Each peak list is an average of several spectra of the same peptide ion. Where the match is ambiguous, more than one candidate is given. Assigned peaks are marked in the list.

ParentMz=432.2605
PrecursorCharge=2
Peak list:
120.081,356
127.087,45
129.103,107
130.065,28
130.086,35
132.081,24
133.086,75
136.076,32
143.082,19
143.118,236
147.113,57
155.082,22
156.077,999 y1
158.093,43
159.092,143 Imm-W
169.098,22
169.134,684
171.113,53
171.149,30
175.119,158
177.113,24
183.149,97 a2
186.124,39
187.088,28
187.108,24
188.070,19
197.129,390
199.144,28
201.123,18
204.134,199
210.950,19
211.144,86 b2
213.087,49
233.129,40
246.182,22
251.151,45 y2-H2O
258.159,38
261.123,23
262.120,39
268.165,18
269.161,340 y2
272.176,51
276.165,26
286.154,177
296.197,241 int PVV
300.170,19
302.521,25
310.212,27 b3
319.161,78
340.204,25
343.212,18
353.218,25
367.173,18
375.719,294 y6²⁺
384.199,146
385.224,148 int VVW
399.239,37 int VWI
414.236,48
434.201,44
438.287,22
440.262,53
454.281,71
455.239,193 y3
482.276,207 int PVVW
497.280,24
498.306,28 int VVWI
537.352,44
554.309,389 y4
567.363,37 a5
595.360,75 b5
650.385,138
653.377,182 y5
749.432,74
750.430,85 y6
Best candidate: IPVVWIH
Confidence: very high, 99%
Alternatives: none
Mods: none
Calculated mass: 862.5065 Da
Matched intensity: 47%
Protein's organism: Escherichia coli
Order not fixed by the main ion series: none

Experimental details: The sample material stems from Escherichia coli. Fragmentation method: HCD.